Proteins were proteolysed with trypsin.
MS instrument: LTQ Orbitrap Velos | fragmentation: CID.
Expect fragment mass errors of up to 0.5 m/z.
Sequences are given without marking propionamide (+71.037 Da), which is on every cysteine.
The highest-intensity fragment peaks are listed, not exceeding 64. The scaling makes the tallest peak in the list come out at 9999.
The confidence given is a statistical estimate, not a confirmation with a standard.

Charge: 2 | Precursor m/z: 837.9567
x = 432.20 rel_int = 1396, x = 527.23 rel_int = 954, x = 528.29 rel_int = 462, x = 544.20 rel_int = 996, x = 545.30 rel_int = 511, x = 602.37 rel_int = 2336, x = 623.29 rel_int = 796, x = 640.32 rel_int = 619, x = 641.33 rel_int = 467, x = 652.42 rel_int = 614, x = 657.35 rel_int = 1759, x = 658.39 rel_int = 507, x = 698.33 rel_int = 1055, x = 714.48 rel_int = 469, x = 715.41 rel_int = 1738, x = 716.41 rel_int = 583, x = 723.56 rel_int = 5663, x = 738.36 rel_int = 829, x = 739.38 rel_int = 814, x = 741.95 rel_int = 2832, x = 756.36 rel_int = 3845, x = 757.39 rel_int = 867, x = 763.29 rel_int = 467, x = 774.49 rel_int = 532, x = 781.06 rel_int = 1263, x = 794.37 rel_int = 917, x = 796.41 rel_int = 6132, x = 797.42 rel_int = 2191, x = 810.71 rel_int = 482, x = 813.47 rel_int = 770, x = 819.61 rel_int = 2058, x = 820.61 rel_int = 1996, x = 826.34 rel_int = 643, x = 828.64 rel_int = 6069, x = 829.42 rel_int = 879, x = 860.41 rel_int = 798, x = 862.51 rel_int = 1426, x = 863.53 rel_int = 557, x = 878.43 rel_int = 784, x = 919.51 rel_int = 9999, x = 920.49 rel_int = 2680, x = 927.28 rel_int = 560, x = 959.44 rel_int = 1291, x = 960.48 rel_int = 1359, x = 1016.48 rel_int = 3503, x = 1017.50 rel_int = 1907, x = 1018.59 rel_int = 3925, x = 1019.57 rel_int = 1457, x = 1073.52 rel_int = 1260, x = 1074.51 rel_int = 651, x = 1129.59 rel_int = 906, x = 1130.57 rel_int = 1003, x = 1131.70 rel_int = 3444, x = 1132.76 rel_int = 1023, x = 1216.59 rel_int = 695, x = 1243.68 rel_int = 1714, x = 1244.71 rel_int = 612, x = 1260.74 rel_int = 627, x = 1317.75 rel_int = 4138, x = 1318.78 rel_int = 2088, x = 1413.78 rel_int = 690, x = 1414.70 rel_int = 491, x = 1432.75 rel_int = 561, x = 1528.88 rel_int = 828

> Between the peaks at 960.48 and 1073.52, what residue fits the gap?
Measured gap 113.04 versus residue mass 113.08: a match to leucine or isoleucine (L/I).

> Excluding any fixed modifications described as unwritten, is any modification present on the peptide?
No modification to report.

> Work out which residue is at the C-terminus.
K = lysine.

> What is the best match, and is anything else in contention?
#1 NDKGELVGFLGIGIDK - 99%

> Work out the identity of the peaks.
919.51 y9; 796.41 b8-NH3; 828.64 precursor-H2O^2; 723.56 y14^2; 1317.75 y13; 1018.59 y10; 756.36 b7; 1131.70 y11; 920.49 y9 M+1; 602.37 y6; 797.42 b8-NH3 M+1; 1318.78 y13 M+1; 657.35 b6; 715.41 y7; 1243.68 b12; 1019.57 y10 M+1; 862.51 y8; 432.20 y4; 960.48 b9; 781.06 y15^2; 1073.52 b10; 698.33 y7-NH3 or b14-H2O^2; 1132.76 y11 M+1; 1130.57 b11; 544.20 b5; 527.23 b5-NH3; 757.39 b7 M+1; 738.36 b7-H2O; 1528.88 b15; 813.47 b8; 1413.78 b14; 1074.51 b10 M+1; 1260.74 y12; 640.32 b6-NH3; 1244.71 b12 M+1; 716.41 y7 M+1; 863.53 y8 M+1; 545.30 y5; 658.39 b6 M+1; 1414.70 b14 M+1; 714.48 y14-H2O^2